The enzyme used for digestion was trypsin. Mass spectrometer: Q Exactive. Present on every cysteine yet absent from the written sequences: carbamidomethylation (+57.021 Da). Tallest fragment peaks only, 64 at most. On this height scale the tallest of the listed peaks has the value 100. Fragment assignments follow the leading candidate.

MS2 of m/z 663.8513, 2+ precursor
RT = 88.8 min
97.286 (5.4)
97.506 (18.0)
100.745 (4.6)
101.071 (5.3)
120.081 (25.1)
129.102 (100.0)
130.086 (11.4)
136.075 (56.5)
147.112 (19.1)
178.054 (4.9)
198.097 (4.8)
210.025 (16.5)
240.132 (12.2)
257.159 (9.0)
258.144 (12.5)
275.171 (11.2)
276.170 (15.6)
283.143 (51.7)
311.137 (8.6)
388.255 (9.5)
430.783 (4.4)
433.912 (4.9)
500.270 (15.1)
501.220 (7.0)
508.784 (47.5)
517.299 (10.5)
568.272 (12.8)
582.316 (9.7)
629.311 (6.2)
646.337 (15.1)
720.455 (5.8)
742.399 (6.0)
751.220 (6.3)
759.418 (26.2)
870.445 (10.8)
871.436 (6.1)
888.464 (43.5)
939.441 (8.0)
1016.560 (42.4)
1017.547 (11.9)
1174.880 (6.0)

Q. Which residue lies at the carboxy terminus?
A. Lysine [K].

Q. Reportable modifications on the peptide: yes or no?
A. No, none.

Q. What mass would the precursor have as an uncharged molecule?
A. M = (m/z − 1.00728) × 2 = 1325.688 Da.

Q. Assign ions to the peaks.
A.
101.071,imm(Q)
120.081,imm(F)
129.102,y1-H2O
130.086,y1-NH3
136.075,imm(Y)
147.112,y1
257.159,y2-H2O
258.144,y2-NH3
275.171,y2
276.170,int FK
283.143,a2
311.137,b2
388.255,y3
500.270,y4-NH3
501.220,int ELEE
508.784,y8^2+
517.299,y4
568.272,b4
582.316,y9^2+
629.311,y5-NH3
646.337,y5
742.399,y6-NH3
759.418,y6
870.445,y7-H2O
871.436,y7-NH3
888.464,y7
939.441,b7
1016.560,y8

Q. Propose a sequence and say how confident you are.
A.
#1 YFKELEELQK 0.99

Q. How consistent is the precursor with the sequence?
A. Referenced to the computed m/z of 663.8506, the error is +1.0 ppm.

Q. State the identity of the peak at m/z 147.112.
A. The ion y1 accounts for m/z 147.112: the last residue (K), charge 1+.

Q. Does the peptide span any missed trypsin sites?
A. Number missed: 1, directly after K3.